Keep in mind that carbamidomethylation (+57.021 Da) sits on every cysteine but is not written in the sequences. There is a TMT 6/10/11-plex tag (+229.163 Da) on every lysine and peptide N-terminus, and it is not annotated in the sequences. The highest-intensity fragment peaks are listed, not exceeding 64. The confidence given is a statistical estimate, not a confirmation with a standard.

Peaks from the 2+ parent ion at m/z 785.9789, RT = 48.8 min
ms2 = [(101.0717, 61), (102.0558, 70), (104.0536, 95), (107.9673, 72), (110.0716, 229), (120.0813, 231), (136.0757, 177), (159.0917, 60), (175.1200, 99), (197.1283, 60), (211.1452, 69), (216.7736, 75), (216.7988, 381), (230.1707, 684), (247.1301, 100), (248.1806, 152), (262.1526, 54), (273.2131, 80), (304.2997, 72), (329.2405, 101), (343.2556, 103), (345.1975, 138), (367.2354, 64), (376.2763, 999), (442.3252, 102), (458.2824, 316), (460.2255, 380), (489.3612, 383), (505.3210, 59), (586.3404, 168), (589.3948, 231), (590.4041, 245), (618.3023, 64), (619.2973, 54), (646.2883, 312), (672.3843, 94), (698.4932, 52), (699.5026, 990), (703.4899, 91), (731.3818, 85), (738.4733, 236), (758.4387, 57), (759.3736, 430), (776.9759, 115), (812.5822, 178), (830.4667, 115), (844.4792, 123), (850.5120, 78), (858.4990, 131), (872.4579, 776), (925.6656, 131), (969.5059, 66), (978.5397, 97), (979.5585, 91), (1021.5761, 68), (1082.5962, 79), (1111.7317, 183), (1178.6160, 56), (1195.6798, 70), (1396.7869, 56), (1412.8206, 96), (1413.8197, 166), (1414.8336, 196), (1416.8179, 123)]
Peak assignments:
m/z 102.0558: imm(E)
m/z 211.1452: internal LP
m/z 230.1707: tag ion
m/z 345.1975: b1
m/z 376.2763: y1
m/z 460.2255: b2
m/z 489.3612: y2
m/z 646.2883: b4
m/z 699.5026: y4
m/z 731.3818: a5
m/z 759.3736: b5
m/z 776.9759: precursor-H2O²⁺
m/z 812.5822: y5
m/z 872.4579: b6
m/z 925.6656: y6
m/z 969.5059: b7
m/z 1082.5962: b8
m/z 1111.7317: y8
m/z 1195.6798: b9
Candidate: DN(deam)GELLPILK
Match probability: 99%
Elemental formula: C66[13C]8H125N13[15N]2O21; Precursor mass error: +3.1 ppm; Intensity explained: 53%; Bond coverage: 8 of 9; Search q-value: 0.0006; Protein: Glutaredoxin-3 (Glrx3, Q9JLZ1); Organism: Rattus norvegicus

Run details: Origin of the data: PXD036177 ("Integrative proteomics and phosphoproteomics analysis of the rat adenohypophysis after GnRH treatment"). Species of origin: Rattus norvegicus. Recorded for this sample: material: adenohypophysis; multiplexed conditions: negative control and GnRH (gonadorelin) treated. Proteolysis: trypsin. Recorded with HCD fragmentation (instrument: Q Exactive HF).